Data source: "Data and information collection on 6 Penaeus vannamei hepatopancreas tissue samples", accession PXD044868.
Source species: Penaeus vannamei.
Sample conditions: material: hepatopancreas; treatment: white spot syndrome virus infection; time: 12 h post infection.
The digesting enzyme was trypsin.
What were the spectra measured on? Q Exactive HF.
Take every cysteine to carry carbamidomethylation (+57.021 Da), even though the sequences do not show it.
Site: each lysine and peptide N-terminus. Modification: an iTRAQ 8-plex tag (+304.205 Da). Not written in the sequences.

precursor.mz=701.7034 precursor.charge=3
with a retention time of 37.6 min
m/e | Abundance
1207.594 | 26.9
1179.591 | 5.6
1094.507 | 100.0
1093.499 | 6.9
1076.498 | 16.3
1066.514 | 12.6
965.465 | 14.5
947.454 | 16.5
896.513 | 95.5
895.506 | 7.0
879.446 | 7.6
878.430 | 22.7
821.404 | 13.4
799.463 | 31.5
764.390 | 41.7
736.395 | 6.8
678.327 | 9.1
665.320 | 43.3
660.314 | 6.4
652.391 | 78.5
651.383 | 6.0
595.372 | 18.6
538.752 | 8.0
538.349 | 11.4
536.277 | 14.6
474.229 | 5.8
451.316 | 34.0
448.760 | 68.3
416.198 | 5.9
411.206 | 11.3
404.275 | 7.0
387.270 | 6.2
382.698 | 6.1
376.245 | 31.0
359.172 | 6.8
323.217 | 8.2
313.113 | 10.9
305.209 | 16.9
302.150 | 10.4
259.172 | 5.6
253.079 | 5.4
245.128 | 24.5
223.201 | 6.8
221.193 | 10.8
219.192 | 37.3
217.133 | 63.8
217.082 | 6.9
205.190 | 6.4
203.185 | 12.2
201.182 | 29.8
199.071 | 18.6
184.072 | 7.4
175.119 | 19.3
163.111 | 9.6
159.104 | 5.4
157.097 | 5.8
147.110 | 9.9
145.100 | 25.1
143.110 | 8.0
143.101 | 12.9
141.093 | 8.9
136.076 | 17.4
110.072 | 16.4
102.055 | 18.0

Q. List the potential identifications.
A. ACEVGGSEIPFGGSK (secure)

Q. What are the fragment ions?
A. 451.316 [y1]; 538.349 [y2]; 595.372 [y3]; 652.391 [y4]; 799.463 [y5]; 896.513 [y6]; 448.760 [y6^2]; 376.245 [b1]; 536.277 [b2]; 665.320 [b3]; 764.390 [b4]; 821.404 [b5]; 878.430 [b6]; 965.465 [b7]; 1094.507 [b8]; 1207.594 [b9]; 947.454 [b7-18]; 1076.498 [b8-18]; 736.395 [a4]; 1066.514 [a8]; 1179.591 [a9]; 157.097 [int. VG]; 199.071 [int. SE-18]; 217.082 [int. SE]; 217.133 [int. PF-28]; 245.128 [int. PF]; 302.150 [int. PFG]; 359.172 [int. PFGG]; 102.055 [immonium E]; 305.209 [cleaved tag]

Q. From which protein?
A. SMB domain-containing protein (C7M84_007114, A0A3R7STI2), residues 149 to 163.